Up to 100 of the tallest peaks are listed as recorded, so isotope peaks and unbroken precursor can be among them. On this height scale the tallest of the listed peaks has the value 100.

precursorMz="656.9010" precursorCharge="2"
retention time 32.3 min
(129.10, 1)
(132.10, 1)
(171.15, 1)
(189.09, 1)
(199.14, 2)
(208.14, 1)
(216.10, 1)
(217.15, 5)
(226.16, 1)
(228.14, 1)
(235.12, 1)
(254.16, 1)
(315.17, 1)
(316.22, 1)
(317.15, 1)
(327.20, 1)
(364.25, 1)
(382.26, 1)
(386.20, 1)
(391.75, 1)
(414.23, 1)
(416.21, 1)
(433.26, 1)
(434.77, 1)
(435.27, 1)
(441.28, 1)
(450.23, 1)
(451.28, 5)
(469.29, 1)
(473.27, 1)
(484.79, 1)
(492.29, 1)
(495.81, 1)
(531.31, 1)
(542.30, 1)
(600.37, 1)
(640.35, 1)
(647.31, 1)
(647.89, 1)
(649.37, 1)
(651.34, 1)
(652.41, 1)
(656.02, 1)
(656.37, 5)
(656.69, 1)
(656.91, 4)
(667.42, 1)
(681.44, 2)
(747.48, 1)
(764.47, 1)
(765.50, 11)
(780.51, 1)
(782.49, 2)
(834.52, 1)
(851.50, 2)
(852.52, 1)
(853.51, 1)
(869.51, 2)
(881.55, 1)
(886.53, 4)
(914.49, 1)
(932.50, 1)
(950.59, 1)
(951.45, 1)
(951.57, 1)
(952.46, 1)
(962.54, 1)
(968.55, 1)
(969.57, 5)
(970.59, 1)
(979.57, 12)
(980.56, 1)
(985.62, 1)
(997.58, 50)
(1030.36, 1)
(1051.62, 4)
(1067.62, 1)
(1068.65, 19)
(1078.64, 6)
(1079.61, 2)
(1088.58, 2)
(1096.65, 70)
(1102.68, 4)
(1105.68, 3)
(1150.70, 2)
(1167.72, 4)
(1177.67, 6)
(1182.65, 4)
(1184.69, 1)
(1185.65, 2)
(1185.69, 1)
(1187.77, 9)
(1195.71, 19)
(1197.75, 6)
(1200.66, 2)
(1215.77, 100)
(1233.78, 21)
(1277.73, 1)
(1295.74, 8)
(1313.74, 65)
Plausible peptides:
* KPRSVLTSQVVV [high]
PTMs: none; Monoisotopic mass: 1311.7874 Da; Precursor mass error: +0.0 ppm; Matched intensity: 41%; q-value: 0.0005; Taxon: Homo sapiens; Residues the ladder does not order: V5-L6
What each peak is:
217.15	y2 +VV
316.22	y3 +V
531.31	y5 +SQ
1184.69	y11
226.16	b2 +KP
382.26	b3 +R
469.29	b4 +S
681.44	b6 +VL
782.49	b7 +T
391.75	b7++
435.27	b8++ +S
997.58	b9 +Q
1096.65	b10 +V
1195.71	b11 +V
199.14	y2-H2O
208.14	b2-H2O
364.25	b3-H2O
451.28	b4-H2O
764.47	b7-H2O
851.50	b8-H2O
979.57	b9-H2O
1078.64	b10-H2O
1079.61	b10-NH3
1068.65	a10
1167.72	a11
647.89	parent-H2O++
315.17	int SQV
317.15	int TSQ
327.20	int QVV
414.23	int SQVV
416.21	int TSQV

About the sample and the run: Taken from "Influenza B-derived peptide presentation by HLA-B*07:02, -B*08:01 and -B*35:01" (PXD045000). The sample material stems from Homo sapiens. The sample: strain: C1R.B*07:02; material: B-lymphoblastoid cells; genotype: transfected with HLA-B*07:02; treatment: uninfected; extract: HLA class I peptides immunopurified with W6/32 antibody; fraction: pool 7. Enzyme: none (no digestion step). Instrument: Q Exactive.